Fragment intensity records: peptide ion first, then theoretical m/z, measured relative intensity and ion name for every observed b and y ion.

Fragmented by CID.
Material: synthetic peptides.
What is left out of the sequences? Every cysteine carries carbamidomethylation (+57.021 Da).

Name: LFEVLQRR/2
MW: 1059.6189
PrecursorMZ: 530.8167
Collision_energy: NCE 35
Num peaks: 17
175.119 38 y1+
261.160 53 b2+
286.685 8 y4++
331.220 5 y2+
336.219 100 y5++
390.202 40 b3+
400.741 35 y6++
459.279 17 y3+
474.275 84 y7++
489.271 20 b4+
572.363 16 y4+
602.355 14 b5+
671.431 11 y5+
730.413 4 b6+
800.474 28 y6+
886.515 61 b7+
947.542 2 y7+

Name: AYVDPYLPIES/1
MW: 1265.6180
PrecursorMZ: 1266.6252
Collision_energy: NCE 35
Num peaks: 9
445.229 11 y4+
558.313 5 y5+
709.319 2 b6+
818.429 16 y7+
822.403 100 b7+
919.456 2 b8+
933.456 7 y8+
1032.525 14 y9+
1161.583 32 b10+

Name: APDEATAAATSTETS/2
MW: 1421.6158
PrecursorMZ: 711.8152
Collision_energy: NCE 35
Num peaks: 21
207.098 3 y2+
284.124 1 b3+
336.140 3 y3+
413.167 10 b4+
437.188 6 y4+
484.204 13 b5+
524.220 29 y5+
585.251 21 b6+
625.268 76 y6+
656.289 35 b7+
696.305 68 y7+
727.326 51 b8+
767.342 35 y8+
798.363 100 b9+
838.379 19 y9+
899.411 44 b10+
939.427 13 y10+
986.443 13 b11+
1010.464 4 y11+
1087.490 6 b12+
1216.533 28 b13+

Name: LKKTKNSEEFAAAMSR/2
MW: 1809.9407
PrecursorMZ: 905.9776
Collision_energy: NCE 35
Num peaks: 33
370.281 5 b3+
393.191 4 y3+
464.229 5 y4+
465.274 2 b8++
471.329 5 b4+
535.266 7 y5+
599.424 9 b5+
606.303 7 y6+
670.817 3 y12++
709.886 2 b13++
713.467 5 b6+
721.341 11 y13++
753.371 16 y7+
775.406 2 b14++
785.388 100 y14++
800.499 4 b7+
818.922 2 b15++
849.436 16 y15++
882.414 13 y8+
929.541 6 b8+
1011.456 9 y9+
1058.584 7 b9+
1098.488 28 y10+
1205.652 4 b10+
1212.531 52 y11+
1276.690 5 b11+
1340.626 21 y12+
1347.727 6 b12+
1418.764 5 b13+
1441.674 31 y13+
1549.804 2 b14+
1569.769 5 y14+
1636.836 11 b15+

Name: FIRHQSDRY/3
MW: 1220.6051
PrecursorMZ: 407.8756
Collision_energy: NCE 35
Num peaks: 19
182.081 6 y1+
209.134 1 b3++
261.160 6 b2+
270.624 1 y4++
277.664 18 b4++
334.654 11 y5++
338.182 8 y2+
341.693 32 b5++
385.209 10 b6++
403.183 4 y6++
417.261 4 b3+
442.722 7 b7++
453.209 11 y3+
481.234 100 y7++
520.773 2 b8++
537.776 43 y8++
540.241 26 y4+
554.320 37 b4+
668.300 10 y5+

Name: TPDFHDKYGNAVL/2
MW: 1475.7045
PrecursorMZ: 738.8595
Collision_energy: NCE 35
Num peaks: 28
314.135 2 b3+
416.250 1 y4+
421.196 2 b7++
440.232 2 y8++
461.203 3 b4+
473.272 1 y5+
502.727 3 b8++
508.762 2 y9++
531.238 3 b9++
582.296 7 y10++
588.259 5 b10++
598.262 5 b5+
623.778 39 b11++
636.335 3 y6+
639.809 15 y11++
673.312 100 b12++
688.336 8 y12++
713.289 7 b6+
764.430 4 y7+
841.384 5 b7+
879.457 7 y8+
1004.447 4 b8+
1016.516 8 y9+
1061.469 3 b9+
1163.584 4 y10+
1175.512 3 b10+
1246.549 4 b11+
1278.611 2 y11+

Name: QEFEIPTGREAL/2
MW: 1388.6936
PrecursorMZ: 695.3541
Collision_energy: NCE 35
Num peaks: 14
258.108 2 b2+
405.177 2 b3+
534.219 5 b4+
545.304 3 y5+
594.288 2 b10++
629.807 29 b11++
631.325 3 y11++
646.352 2 y6+
647.304 18 b5+
743.405 100 y7+
744.356 22 b6+
856.489 8 y8+
985.531 3 y9+
1132.600 6 y10+

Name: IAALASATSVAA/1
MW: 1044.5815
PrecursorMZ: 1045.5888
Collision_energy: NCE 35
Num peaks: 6
598.356 6 b7+
677.346 2 y8+
699.404 13 b8+
786.436 12 b9+
885.504 44 b10+
956.541 100 b11+

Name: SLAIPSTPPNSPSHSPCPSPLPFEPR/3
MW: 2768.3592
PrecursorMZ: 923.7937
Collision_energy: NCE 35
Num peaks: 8
272.160 2 b3+
385.245 3 b4+
1050.502 13 y19++
1101.026 1 y20++
1144.542 2 y21++
1193.068 100 y22++
1249.642 2 b13+
1285.129 1 y24++

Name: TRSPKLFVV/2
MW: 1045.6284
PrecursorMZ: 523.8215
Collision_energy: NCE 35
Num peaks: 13
217.155 6 y2+
258.156 9 b2+
342.214 3 b6++
345.188 7 b3+
364.223 2 y3+
395.247 1 y7++
415.748 29 b7++
465.282 100 b8++
570.336 23 b5+
683.420 23 b6+
702.455 1 y6+
789.487 2 y7+
830.488 16 b7+

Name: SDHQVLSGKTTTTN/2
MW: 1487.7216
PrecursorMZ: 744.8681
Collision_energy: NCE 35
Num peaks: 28
234.108 4 y2+
335.156 3 y3+
340.125 11 b3+
436.204 2 y4+
468.184 42 b4+
527.270 2 b10++
537.251 8 y5+
567.252 83 b5+
575.309 2 y11++
577.794 7 b11++
628.318 12 b12++
643.839 92 y12++
665.346 11 y6+
678.841 41 b13++
680.336 77 b6+
701.352 2 y13++
722.368 49 y7+
767.368 33 b7+
809.400 76 y8+
824.390 8 b8+
922.484 100 y9+
952.485 18 b9+
1021.552 50 y10+
1053.532 8 b10+
1149.611 18 y11+
1154.580 14 b11+
1255.628 11 b12+
1356.675 2 b13+

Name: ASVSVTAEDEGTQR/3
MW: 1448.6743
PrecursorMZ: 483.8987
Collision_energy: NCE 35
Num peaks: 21
159.076 21 b2+
175.119 4 y1+
258.145 11 b3+
295.648 4 y5++
345.177 21 b4+
353.162 7 y6++
404.225 7 y3+
417.683 14 y7++
444.245 100 b5+
453.202 18 y8++
461.247 21 y4+
503.725 18 y9++
545.293 14 b6+
553.260 7 y10++
590.289 21 y5+
596.776 18 y11++
616.330 7 b7+
646.310 21 y12++
705.316 4 y6+
745.373 4 b8+
860.400 7 b9+

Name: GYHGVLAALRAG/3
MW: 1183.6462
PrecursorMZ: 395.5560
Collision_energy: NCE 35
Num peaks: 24
147.076 2 y2+
208.090 8 b4++
244.153 41 y5++
279.672 46 y6++
303.178 31 y3+
314.166 24 b6++
336.214 100 y7++
349.685 81 b7++
358.151 23 b3+
385.203 64 b8++
414.259 2 y9++
416.262 81 y4+
441.745 33 b9++
482.788 2 y10++
487.299 81 y5+
514.241 14 b5+
519.796 10 b10++
555.314 74 b11++
558.336 36 y6+
564.320 2 y11++
627.325 29 b6+
698.362 22 b7+
769.399 5 b8+
770.488 3 y8+